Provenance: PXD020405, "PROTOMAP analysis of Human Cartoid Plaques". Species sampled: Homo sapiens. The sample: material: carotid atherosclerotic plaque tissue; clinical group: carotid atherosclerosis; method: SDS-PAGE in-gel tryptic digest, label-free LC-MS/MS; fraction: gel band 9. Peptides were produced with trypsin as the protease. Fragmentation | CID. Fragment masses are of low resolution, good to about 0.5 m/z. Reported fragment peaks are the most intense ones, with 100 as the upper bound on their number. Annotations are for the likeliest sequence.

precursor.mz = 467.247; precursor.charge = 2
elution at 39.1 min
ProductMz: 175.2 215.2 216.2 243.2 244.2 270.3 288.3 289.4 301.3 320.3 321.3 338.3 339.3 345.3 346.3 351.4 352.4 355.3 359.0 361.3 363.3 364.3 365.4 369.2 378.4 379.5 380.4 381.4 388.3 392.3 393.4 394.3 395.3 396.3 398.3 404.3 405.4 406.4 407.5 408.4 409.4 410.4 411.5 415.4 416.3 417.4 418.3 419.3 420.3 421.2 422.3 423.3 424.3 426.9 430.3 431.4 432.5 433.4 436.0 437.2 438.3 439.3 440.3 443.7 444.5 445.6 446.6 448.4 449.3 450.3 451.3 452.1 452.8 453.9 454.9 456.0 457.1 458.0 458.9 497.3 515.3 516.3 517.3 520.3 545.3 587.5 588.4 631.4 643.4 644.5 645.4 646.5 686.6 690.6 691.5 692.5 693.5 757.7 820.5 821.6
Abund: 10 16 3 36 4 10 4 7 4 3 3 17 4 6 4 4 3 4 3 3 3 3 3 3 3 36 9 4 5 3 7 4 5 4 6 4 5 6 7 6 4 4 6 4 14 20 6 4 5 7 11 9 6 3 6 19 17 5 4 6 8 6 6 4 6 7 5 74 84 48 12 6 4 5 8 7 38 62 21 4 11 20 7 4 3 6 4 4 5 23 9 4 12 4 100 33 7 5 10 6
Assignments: {"y(1)+": 175.2, "y(2)+": 288.3, "y(3)+": 416.3, "y(5)+": 691.5, "b(2)+": 243.2, "b(3)+": 417.4, "y(2)-H2O+": 270.3, "y(3)-H2O+": 398.3, "a(2)+": 215.2, "precursor-H2O++": 458.0, "b(3)+ M+1": 418.3, "y(5)+ M+1": 692.5}
Peptide matches:
#1 ELC[+71.0371]TQLR	tentative
Precursor neutral mass: 932.479 Da